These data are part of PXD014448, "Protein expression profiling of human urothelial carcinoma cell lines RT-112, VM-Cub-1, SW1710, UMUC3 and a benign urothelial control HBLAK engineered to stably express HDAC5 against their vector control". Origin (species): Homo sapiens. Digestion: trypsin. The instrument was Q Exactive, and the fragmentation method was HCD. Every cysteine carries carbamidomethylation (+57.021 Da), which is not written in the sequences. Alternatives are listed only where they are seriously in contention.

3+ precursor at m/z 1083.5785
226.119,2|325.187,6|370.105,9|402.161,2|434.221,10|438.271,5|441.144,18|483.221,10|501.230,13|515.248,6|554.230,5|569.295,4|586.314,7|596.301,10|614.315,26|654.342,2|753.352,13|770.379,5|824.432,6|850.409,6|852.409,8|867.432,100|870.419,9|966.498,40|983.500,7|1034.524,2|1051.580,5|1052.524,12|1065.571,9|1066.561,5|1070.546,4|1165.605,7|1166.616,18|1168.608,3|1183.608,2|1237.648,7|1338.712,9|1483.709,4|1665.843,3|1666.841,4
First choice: VGSAADIPINISETDLSLLTATVVPPSGREEP
ID confidence: about even, 60%
Peak assignments:
226.119,2 <b3-H2O>|325.187,6 <internal PIN>|370.105,9 <?>|402.161,2 <?>|434.221,10 <?>|438.271,5 <internal IPIN>|441.144,18 <?>|483.221,10 <b6-H2O>|501.230,13 <b6>|515.248,6 <?>|554.230,5 <?>|569.295,4 <?>|586.314,7 <?>|596.301,10 <b7-H2O>|614.315,26 <b7>|654.342,2 <internal PINISE>|753.352,13 <y7-H2O>|770.379,5 <?>|824.432,6 <?>|850.409,6 <y8-H2O>|852.409,8 <?>|867.432,100 <?>|870.419,9 <?>|966.498,40 <?>|983.500,7 <?>|1034.524,2 <?>|1051.580,5 <b11>|1052.524,12 <?>|1065.571,9 <?>|1066.561,5 <y10>|1070.546,4 <?>|1165.605,7 <?>|1166.616,18 <?>|1168.608,3 <?>|1183.608,2 <?>|1237.648,7 <?>|1338.712,9 <?>|1483.709,4 <?>|1665.843,3 <b17-H2O>|1666.841,4 <b17-H2O isotope>